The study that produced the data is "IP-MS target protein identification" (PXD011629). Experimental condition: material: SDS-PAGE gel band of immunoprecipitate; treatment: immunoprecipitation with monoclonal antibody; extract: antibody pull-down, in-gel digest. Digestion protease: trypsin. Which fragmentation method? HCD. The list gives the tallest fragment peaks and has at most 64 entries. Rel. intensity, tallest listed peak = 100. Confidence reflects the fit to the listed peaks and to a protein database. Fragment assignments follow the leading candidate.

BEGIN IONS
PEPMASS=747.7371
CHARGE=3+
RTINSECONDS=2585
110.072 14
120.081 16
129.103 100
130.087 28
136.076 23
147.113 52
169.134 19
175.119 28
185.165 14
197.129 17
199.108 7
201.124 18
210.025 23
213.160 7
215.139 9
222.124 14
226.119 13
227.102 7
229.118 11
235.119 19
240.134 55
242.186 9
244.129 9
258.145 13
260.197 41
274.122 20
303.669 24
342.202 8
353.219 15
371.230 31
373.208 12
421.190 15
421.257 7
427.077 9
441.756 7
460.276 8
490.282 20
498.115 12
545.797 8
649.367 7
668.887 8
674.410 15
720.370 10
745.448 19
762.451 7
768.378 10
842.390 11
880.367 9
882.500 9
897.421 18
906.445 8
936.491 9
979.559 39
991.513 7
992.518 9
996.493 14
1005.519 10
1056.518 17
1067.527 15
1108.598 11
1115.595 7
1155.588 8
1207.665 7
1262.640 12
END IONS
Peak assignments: 110.072 imm H; 120.081 imm F; 129.103 y1-18; 130.087 y1-17; 147.113 y1; 197.129 TI-18 internal; 199.108 EP-28 internal; 201.124 LD-28 internal; 215.139 TI internal; 227.102 EP internal; 229.118 LD internal; 235.119 PH internal; 240.134 b2-18; 242.186 y2-18; 244.129 DK internal; 258.145 b2; 260.197 y2; 274.122 LC(cam) internal; 353.219 b3-18; 371.230 b3; 421.190 LC(cam)F internal; 441.756 y8^2; 460.276 y4; 490.282 y9^2; 545.797 y10-18^2; 674.410 y6; 745.448 y7; 882.500 y8; 906.445 b7; 979.559 y9; 991.513 b17^2; 1108.598 y10; 1115.595 b9-18; 1207.665 y11; 1262.640 b10
Plausible peptides:
1. EKLC(cam)FLDKVEPHATIAEIK (99%)
Mods: carbamidomethylation on C4; Formula: C101H165N25O30S; Precursor mass error: +0.9 ppm; Share of listed intensity explained: 64%; Cleavages seen: 12 of 18; Measured neutral mass: 2240.189 Da